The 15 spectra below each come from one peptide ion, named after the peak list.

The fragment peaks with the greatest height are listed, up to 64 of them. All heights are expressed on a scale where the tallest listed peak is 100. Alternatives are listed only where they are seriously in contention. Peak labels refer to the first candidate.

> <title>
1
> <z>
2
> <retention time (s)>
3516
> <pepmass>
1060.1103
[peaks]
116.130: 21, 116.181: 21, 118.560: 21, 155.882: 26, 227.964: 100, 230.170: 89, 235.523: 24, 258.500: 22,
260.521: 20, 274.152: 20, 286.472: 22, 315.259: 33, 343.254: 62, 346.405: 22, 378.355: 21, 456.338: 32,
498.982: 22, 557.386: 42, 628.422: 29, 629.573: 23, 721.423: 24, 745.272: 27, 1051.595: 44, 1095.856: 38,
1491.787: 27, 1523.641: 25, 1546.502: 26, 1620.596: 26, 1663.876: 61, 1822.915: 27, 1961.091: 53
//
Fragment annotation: 230.17 -> whole tag | 343.25 -> b(1) | 1663.88 -> y(13) | 1051.60 -> precursor-NH3 2+ | 557.39 -> b(3) | 315.26 -> a(1) | 456.34 -> b(2) | 628.42 -> b(4) | 1491.79 -> y(11)
Potential peptides:
#1 [TMT6plex]-LLTATESEVATQNRK[TMT6plex], 0.90

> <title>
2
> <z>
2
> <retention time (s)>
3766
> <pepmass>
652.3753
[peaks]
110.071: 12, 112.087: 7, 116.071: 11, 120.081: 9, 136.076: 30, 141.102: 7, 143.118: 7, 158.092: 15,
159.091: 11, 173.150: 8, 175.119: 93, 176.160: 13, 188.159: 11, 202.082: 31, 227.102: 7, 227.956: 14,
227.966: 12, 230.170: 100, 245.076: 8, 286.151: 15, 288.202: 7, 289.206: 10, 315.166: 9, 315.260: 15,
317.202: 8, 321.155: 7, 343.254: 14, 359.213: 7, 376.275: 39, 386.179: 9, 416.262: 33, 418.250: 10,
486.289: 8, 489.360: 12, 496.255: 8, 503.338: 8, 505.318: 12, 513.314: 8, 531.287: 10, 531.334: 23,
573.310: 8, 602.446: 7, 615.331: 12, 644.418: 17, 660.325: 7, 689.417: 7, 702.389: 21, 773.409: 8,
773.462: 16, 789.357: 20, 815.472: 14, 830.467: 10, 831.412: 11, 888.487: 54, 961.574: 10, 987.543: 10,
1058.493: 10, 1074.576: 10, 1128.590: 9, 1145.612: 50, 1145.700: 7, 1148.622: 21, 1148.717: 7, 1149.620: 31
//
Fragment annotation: 230.17 -> whole tag | 175.12 -> y(1) | 888.49 -> b(6) | 416.26 -> y(3) | 531.33 -> b(3) | 644.42 -> b(4) | 773.46 -> b(5) | 158.09 -> y(1)-NH3 | 286.15 -> y(2)-NH3 | 987.54 -> y(8) | 531.29 -> y(4) | 289.21 -> a(1) | 418.25 -> b(2) | 773.41 -> y(6) | 317.20 -> b(1) | 503.34 -> a(3) | 112.09 -> immonium R-NH3 | 660.33 -> y(5)
Potential peptides:
#1 [TMT6plex]-STILEDIQR, 0.99

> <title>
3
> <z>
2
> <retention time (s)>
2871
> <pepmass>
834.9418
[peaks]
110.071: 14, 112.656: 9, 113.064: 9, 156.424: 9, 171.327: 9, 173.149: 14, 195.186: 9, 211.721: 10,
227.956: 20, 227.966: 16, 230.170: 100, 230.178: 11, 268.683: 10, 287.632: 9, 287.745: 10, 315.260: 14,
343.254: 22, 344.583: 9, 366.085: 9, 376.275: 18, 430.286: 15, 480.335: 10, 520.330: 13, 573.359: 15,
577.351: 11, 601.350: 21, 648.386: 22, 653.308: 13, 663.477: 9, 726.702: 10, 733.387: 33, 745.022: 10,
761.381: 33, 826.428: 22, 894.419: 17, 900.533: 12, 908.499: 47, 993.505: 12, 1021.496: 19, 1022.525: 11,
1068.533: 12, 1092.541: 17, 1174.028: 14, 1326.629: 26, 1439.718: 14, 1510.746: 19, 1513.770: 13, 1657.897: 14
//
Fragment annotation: 230.17 -> whole tag | 908.50 -> y(7) | 733.39 -> a(5) | 761.38 -> b(5) | 1326.63 -> y(11) | 826.43 -> precursor-NH3 2+ | 343.25 -> b(1) | 648.39 -> y(5) | 601.35 -> b(4) | 1021.50 -> b(7) | 376.28 -> y(1) | 1092.54 -> b(8) | 573.36 -> a(4) | 430.29 -> b(2) | 315.26 -> a(1) | 520.33 -> y(3) | 1068.53 -> y(8) | 993.51 -> a(7) | 577.35 -> y(4)
Potential peptides:
#1 [TMT6plex]-ISGNC[Carbamidomethyl]PYAGGSK[TMT6plex], 0.99

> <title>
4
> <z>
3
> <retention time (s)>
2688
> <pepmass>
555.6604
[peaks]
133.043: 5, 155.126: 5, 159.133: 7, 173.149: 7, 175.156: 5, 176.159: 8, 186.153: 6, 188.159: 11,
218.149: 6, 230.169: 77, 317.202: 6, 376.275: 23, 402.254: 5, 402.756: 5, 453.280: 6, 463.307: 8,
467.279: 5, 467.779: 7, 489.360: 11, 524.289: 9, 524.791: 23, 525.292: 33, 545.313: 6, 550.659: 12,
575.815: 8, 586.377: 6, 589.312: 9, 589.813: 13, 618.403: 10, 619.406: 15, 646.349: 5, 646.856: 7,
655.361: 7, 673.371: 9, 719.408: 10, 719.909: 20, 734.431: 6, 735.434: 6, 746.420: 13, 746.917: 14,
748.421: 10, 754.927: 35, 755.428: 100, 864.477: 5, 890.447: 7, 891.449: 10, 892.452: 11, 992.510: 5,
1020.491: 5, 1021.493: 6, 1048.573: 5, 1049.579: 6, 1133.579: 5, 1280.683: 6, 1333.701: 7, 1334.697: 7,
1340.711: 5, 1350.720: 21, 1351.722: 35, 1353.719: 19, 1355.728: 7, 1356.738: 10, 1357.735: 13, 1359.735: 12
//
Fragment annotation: 230.17 -> whole tag | 376.28 -> y(1) | 489.36 -> y(2) | 618.40 -> y(3) | 524.29 -> b(5) 2+ | 317.20 -> b(1) | 402.76 -> b(3) 2+ M+1 | 402.25 -> b(3) 2+
Potential peptides:
#1 [TMT6plex]-SK[TMT6plex]EEDELK[TMT6plex], 0.90

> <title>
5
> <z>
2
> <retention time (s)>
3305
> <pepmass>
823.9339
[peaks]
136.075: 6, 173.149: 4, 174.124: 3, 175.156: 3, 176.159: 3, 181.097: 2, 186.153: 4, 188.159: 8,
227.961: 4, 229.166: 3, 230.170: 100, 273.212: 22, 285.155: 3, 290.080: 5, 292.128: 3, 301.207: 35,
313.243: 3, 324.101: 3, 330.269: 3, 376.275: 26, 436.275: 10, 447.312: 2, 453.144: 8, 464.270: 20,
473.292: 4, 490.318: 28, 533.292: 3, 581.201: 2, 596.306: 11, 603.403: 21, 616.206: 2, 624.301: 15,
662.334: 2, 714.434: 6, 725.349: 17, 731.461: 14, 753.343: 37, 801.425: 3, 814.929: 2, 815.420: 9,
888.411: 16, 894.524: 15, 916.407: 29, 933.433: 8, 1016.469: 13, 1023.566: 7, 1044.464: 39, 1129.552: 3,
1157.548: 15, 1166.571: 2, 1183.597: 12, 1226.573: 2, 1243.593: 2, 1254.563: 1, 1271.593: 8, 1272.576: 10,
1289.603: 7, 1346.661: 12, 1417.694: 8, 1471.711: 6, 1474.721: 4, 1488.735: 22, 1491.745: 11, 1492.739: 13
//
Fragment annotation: 230.17 -> whole tag | 1044.46 -> b(6) | 753.34 -> b(4) | 301.21 -> b(1) | 916.41 -> b(5) | 490.32 -> y(2) | 376.28 -> y(1) | 273.21 -> a(1) | 603.40 -> y(3) | 464.27 -> b(2) | 725.35 -> a(4) | 888.41 -> a(5) | 894.52 -> y(5) | 624.30 -> b(3) | 1157.55 -> b(7) | 731.46 -> y(4) | 1016.47 -> a(6) | 1183.60 -> y(7) | 1346.66 -> y(8) | 596.31 -> a(3) | 436.28 -> a(2) | 815.42 -> precursor-NH3 2+ | 1271.59 -> b(8) | 453.14 -> internal YC[Carbamidomethyl]E | 1023.57 -> y(6) | 136.08 -> immonium Y | 714.43 -> y(4)-NH3 | 290.08 -> internal C[Carbamidomethyl]E | 473.29 -> y(2)-NH3 | 1129.55 -> a(7) | 324.10 -> internal YC[Carbamidomethyl] | 292.13 -> internal YQ | 1166.57 -> y(7)-NH3 | 581.20 -> internal C[Carbamidomethyl]EYQ | 814.93 -> precursor-H2O 2+ | 616.21 -> internal YC[Carbamidomethyl]EY | 1243.59 -> a(8) | 1254.56 -> b(8)-NH3
Potential peptides:
#1 [TMT6plex]-AYC[Carbamidomethyl]EYQLNK[TMT6plex], 0.99

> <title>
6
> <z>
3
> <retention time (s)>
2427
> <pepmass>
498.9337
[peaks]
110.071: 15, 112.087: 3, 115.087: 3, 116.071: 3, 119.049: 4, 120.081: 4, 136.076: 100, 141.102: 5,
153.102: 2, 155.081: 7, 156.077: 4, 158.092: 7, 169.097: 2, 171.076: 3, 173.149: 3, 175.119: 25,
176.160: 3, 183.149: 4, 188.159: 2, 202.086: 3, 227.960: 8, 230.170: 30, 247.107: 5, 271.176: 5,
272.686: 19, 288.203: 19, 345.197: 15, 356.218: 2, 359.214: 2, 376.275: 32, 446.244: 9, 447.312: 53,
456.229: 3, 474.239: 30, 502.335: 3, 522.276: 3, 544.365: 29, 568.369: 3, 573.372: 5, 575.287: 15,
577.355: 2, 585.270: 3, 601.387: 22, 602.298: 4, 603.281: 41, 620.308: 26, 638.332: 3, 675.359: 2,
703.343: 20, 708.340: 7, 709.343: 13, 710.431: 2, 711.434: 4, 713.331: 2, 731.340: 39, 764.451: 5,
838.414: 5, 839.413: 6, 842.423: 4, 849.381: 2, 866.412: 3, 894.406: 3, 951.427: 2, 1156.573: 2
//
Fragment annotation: 136.08 -> immonium Y | 447.31 -> y(2) | 603.28 -> b(3) | 731.34 -> b(4) | 376.28 -> y(1) | 474.24 -> b(2) | 230.17 -> whole tag | 544.37 -> y(3) | 601.39 -> y(4) | 703.34 -> a(4) | 272.69 -> y(3) 2+ | 345.20 -> b(1) | 575.29 -> a(3) | 446.24 -> a(2) | 155.08 -> internal GP | 141.10 -> internal PA-CO | 764.45 -> y(5) | 894.41 -> b(5) | 456.23 -> b(2)-H2O | 866.41 -> a(5) | 585.27 -> b(3)-H2O | 169.10 -> internal PA | 713.33 -> b(4)-H2O | 951.43 -> b(6)
Potential peptides:
#1 [TMT6plex]-DEEQYGPAK[TMT6plex], 0.99

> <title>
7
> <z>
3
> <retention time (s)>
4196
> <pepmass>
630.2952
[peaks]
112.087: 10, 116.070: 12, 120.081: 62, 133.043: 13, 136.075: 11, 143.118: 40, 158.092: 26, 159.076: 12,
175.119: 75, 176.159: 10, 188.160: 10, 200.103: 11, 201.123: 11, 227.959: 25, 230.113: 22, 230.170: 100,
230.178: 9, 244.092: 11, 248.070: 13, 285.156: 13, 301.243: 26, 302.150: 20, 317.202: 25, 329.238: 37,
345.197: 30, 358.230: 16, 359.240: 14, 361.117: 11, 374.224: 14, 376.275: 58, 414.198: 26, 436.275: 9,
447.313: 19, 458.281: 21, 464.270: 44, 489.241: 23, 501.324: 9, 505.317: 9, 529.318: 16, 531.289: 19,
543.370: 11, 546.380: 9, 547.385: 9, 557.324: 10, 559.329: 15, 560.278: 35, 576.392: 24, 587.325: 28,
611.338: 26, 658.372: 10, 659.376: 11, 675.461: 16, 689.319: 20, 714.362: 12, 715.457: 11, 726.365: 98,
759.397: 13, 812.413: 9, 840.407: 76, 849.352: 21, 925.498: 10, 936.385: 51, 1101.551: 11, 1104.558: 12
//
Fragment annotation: 230.17 -> whole tag | 726.37 -> b(4) | 840.41 -> b(5) | 175.12 -> y(1) | 120.08 -> immonium F | 936.39 -> y(8) | 464.27 -> b(2) | 560.28 -> y(5) | 611.34 -> b(3) | 158.09 -> y(1)-NH3 | 317.20 -> b(1) | 489.24 -> y(4) | 849.35 -> y(7) | 689.32 -> y(6) | 133.04 -> immonium C(cam) | 361.12 -> internal C[Carbamidomethyl]EA | 112.09 -> immonium R-NH3 | 812.41 -> a(5) | 436.28 -> a(2)
Potential peptides:
#1 [TMT6plex]-SFFDNISC[Carbamidomethyl]EAAQDR, 0.99

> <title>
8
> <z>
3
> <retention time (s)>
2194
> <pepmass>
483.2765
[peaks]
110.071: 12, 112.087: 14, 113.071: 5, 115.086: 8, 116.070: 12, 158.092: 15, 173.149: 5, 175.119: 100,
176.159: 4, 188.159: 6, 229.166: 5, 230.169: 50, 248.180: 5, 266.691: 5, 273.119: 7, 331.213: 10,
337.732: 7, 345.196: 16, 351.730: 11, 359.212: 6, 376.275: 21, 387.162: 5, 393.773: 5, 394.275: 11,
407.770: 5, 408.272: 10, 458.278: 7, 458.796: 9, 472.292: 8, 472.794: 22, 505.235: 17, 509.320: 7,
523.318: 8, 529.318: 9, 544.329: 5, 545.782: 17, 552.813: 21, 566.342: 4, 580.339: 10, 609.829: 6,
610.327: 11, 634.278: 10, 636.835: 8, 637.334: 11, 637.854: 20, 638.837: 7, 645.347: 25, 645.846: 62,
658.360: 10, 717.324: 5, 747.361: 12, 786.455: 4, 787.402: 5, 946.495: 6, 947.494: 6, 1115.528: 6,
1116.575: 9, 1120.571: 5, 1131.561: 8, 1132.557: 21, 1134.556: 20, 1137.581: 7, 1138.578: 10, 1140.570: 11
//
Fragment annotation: 230.17 -> whole tag | 376.28 -> y(1) | 112.09 -> immonium R-NH3 | 658.36 -> b(4) | 331.21 -> y(3) 2+ | 529.32 -> b(3) | 458.28 -> b(2) | 359.21 -> b(1) | 787.40 -> b(5) | 266.69 -> y(2) 2+
Potential peptides:
#1 [TMT6plex]-EVAEEERK[TMT6plex], 0.90

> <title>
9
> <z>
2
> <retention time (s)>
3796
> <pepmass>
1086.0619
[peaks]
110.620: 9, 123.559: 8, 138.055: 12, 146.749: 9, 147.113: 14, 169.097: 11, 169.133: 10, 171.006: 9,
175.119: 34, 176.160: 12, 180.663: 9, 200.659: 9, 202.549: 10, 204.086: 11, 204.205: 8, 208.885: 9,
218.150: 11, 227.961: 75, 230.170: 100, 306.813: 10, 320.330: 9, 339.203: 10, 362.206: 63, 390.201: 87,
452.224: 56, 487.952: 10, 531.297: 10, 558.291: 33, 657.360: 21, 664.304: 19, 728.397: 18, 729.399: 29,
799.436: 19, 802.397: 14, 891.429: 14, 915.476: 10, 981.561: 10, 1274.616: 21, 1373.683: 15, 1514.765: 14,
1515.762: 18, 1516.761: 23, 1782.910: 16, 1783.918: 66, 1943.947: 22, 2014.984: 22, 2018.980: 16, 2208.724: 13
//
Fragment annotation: 230.17 -> whole tag | 390.20 -> b(1) | 362.21 -> a(1) | 452.22 -> y(3) | 175.12 -> y(1) | 558.29 -> b(3) | 1516.76 -> y(14) M+2 | 657.36 -> b(4) | 664.30 -> y(5) | 799.44 -> b(6) | 728.40 -> b(5) | 1515.76 -> y(14) M+1 | 891.43 -> y(7) | 1514.77 -> y(14) | 339.20 -> internal PAVA
Potential peptides:
#1 [TMT6plex]-C[Carbamidomethyl]PAVAAVGPVENLPDYNR, 0.99

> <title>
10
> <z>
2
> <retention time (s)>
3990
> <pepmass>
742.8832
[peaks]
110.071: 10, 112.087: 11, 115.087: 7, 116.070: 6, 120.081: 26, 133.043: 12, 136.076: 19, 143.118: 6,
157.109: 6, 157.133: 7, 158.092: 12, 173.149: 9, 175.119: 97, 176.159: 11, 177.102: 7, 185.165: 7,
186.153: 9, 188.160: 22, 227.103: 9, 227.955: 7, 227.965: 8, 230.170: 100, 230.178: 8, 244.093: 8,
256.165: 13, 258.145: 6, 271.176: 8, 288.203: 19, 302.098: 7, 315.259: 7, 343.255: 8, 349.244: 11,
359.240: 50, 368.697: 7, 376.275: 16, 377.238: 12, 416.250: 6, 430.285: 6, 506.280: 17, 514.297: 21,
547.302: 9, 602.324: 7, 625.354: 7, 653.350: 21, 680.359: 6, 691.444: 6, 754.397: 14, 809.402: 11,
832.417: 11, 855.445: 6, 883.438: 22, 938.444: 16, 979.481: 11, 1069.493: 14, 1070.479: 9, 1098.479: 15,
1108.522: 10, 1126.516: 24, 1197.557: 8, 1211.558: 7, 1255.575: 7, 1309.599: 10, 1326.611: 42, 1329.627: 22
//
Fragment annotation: 230.17 -> whole tag | 175.12 -> y(1) | 359.24 -> y(3) | 120.08 -> immonium F | 1126.52 -> b(7) | 883.44 -> b(5) | 653.35 -> b(3) | 288.20 -> y(2) | 506.28 -> b(2) | 754.40 -> b(4) | 158.09 -> y(1)-NH3 | 377.24 -> b(1) | 349.24 -> a(1) | 832.42 -> y(7) | 979.48 -> y(8) | 112.09 -> immonium R-NH3 | 1108.52 -> y(9) | 1197.56 -> b(8) | 244.09 -> internal QD | 271.18 -> y(2)-NH3 | 602.32 -> y(5) | 625.35 -> a(3) | 855.45 -> a(5) | 157.11 -> y(1)-H2O
Potential peptides:
#1 [TMT6plex]-FEFTEQDAIR, 0.99

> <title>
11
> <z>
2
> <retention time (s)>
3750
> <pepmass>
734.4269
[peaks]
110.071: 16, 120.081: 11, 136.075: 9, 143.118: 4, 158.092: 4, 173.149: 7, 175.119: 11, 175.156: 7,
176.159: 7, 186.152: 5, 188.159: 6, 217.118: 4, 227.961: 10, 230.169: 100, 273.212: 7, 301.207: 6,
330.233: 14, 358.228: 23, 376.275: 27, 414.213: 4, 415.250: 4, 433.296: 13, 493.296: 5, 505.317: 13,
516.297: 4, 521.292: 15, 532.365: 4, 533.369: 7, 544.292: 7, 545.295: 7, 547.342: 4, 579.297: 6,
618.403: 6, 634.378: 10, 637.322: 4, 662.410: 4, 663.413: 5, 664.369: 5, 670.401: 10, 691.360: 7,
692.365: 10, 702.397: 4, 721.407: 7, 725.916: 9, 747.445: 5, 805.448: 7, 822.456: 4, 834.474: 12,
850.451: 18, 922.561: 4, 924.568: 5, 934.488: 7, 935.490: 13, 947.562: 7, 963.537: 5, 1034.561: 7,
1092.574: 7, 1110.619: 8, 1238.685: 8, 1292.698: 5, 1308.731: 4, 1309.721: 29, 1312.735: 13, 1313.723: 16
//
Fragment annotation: 230.17 -> whole tag | 376.28 -> y(1) | 358.23 -> b(1) | 850.45 -> b(5) | 521.29 -> b(2) | 330.23 -> a(1) | 505.32 -> y(2) | 834.47 -> y(5) | 634.38 -> b(3) | 725.92 -> precursor-NH3 2+ | 136.08 -> immonium Y | 1110.62 -> y(7) | 947.56 -> y(6) | 721.41 -> b(4) | 1092.57 -> b(7) | 618.40 -> y(3) | 963.54 -> b(6) | 493.30 -> a(2) | 747.45 -> y(4) | 822.46 -> a(5)
Potential peptides:
#1 [TMT6plex]-QYLSEIEK[TMT6plex], 0.99

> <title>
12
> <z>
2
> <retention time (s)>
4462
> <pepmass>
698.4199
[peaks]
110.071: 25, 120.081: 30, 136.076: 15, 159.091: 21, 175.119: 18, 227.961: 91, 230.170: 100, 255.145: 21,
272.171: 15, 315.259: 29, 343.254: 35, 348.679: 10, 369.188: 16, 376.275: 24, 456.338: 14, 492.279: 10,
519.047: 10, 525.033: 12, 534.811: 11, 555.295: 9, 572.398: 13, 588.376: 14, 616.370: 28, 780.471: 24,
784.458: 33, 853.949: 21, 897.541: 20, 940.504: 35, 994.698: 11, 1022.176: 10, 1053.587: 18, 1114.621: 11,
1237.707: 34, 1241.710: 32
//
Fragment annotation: 230.17 -> whole tag | 940.50 -> y(8) | 343.25 -> b(1) | 784.46 -> b(5) | 315.26 -> a(1) | 616.37 -> b(3) | 780.47 -> y(7) | 255.15 -> y(2)-NH3 | 897.54 -> b(6) | 175.12 -> y(1) | 1053.59 -> y(9) | 369.19 -> y(3)-NH3 | 272.17 -> y(2) | 456.34 -> b(2) | 588.38 -> a(3)
Potential peptides:
#1 [TMT6plex]-LLC[Carbamidomethyl]PALLNPR, 0.99

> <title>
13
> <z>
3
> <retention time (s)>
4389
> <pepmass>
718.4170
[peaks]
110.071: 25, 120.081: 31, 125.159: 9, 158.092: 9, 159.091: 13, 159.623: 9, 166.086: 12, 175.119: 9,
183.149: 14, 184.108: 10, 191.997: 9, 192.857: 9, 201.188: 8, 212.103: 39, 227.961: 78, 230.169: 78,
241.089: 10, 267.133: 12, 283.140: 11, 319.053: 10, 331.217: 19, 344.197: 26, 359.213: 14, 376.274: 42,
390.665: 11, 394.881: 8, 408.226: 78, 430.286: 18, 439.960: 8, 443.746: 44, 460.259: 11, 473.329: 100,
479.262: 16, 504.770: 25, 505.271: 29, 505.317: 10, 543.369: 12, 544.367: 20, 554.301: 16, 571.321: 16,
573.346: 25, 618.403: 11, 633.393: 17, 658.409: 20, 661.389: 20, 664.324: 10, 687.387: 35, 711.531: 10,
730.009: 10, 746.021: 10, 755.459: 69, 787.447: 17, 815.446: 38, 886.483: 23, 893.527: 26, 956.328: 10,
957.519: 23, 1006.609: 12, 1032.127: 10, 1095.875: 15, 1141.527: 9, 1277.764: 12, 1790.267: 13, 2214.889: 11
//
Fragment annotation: 473.33 -> y(2) | 230.17 -> whole tag | 755.46 -> y(5) | 376.27 -> y(1) | 815.45 -> b(5) | 687.39 -> b(4) | 573.35 -> b(3) | 886.48 -> b(6) | 957.52 -> b(7) | 544.37 -> y(3) | 661.39 -> y(11)-NH3 2+ | 658.41 -> y(4) | 331.22 -> a(1) | 787.45 -> a(5) | 359.21 -> b(1) | 460.26 -> b(2) | 283.14 -> internal PNA
Potential peptides:
#1 [TMT6plex]-ETLNQAASQLLPNAPK[TMT6plex], 0.99

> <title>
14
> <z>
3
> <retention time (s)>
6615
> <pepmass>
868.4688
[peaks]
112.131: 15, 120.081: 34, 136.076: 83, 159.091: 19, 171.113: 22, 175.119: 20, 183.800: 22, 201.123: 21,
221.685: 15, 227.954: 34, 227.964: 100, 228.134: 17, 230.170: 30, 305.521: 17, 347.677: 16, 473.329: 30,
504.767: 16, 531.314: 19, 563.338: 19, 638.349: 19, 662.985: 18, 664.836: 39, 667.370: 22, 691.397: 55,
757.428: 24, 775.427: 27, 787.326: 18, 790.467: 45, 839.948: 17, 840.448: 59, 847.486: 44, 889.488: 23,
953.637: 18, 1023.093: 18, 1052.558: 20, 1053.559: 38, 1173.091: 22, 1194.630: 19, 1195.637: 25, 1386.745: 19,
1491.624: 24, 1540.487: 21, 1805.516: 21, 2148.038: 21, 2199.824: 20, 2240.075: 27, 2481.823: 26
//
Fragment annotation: 136.08 -> immonium Y | 691.40 -> b(4) | 790.47 -> b(5) | 847.49 -> b(6) | 230.17 -> whole tag | 1195.64 -> y(11) M+1 | 889.49 -> y(8) | 175.12 -> y(1) | 1052.56 -> y(9) | 1194.63 -> y(11) | 563.34 -> b(3)
Potential peptides:
#1 [TMT6plex]-YGIQVGLTNYAAAYC[Carbamidomethyl]TGLLVAR, 0.90

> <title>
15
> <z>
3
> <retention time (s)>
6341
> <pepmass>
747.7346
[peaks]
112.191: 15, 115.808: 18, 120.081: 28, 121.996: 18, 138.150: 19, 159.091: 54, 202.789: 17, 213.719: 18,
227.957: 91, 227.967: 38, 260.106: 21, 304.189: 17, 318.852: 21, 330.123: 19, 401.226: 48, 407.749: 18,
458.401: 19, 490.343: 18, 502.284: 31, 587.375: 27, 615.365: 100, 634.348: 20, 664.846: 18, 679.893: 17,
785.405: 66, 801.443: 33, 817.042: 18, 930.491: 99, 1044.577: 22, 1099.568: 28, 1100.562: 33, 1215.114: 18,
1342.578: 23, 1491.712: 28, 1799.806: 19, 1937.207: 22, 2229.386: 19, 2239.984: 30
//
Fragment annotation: 615.37 -> b(4) | 930.49 -> b(6) | 785.41 -> y(7) | 159.09 -> immonium W | 1100.56 -> y(10) M+1 | 801.44 -> b(5) | 502.28 -> b(3) | 1099.57 -> y(10) | 587.38 -> a(4)
Potential peptides:
#1 [TMT6plex]-GNTLWELVSNLPNWGVGR, 0.90

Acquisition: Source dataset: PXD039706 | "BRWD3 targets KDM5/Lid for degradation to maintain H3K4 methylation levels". Species of origin: Drosophila melanogaster. Conditions of this sample: material: embryos; time: 18-24 h after egg laying; extract: anti-HA immunoprecipitation; mixed conditions: BRWD3-HA IP and Oregon-R control IP, 3 replicates each. The digesting enzyme was trypsin. Measured on Orbitrap Fusion (HCD).